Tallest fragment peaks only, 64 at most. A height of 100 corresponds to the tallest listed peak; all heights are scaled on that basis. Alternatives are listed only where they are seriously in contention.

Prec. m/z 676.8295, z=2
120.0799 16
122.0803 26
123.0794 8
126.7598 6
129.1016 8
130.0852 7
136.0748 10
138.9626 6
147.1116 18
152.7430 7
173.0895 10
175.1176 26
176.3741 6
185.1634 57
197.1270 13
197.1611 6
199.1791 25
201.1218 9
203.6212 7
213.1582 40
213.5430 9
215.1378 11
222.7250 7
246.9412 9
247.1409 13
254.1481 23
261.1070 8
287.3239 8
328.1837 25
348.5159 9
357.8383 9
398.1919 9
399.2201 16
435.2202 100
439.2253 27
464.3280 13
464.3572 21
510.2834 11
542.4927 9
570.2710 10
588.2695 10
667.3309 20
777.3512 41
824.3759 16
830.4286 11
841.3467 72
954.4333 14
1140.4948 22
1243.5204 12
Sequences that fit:
- LVDAISQM(ox)NSMK, probability 60%
- LVDAISQMNSM(ox)K, probability 30%
The peaks do not settle the modification site.
Fragment assignments for the first candidate: y7 at 841.3467; a2 at 185.1634; y7-CH4SO at 777.3512; b2 at 213.1582; b3 at 328.1837; y10 at 1140.4948; y1 at 147.1116; b4 at 399.2201; y8 at 954.4333; y1-H2O at 129.1016; y1-NH3 at 130.0852

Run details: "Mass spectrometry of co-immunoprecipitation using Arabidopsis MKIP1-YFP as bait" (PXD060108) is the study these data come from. The origin of the sample is Arabidopsis thaliana. Experimental condition: strain: Col-0; extract: anti-YFP co-immunoprecipitate. Digested with trypsin. The instrument in this experiment was Q Exactive. These are deconvoluted peaks, so an ion of higher charge, the precursor included, can appear at its 1+ m/z.